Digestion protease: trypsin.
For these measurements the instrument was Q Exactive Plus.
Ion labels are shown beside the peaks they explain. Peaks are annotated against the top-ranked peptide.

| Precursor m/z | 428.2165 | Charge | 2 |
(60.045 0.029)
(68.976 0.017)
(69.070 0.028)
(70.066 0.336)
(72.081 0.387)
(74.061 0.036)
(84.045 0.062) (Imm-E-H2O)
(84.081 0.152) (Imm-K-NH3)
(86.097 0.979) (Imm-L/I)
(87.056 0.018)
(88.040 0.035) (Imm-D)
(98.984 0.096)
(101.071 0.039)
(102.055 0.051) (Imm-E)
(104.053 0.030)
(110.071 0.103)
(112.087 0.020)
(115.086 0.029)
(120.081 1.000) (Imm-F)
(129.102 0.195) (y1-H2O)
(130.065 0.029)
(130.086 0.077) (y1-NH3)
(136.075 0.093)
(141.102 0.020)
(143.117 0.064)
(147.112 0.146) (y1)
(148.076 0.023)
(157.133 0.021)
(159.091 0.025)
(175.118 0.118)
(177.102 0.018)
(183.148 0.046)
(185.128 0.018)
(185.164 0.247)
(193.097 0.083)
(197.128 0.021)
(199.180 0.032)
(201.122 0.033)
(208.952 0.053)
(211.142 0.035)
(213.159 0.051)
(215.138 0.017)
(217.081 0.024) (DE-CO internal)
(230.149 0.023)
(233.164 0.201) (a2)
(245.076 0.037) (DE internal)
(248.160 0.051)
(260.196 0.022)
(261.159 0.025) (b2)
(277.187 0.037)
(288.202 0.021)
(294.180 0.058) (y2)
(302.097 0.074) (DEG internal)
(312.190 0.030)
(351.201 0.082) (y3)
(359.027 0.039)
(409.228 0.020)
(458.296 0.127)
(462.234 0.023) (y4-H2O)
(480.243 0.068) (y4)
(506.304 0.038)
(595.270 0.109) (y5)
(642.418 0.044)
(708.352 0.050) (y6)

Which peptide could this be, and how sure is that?
FLDEGFK 0.99

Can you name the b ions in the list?
b2.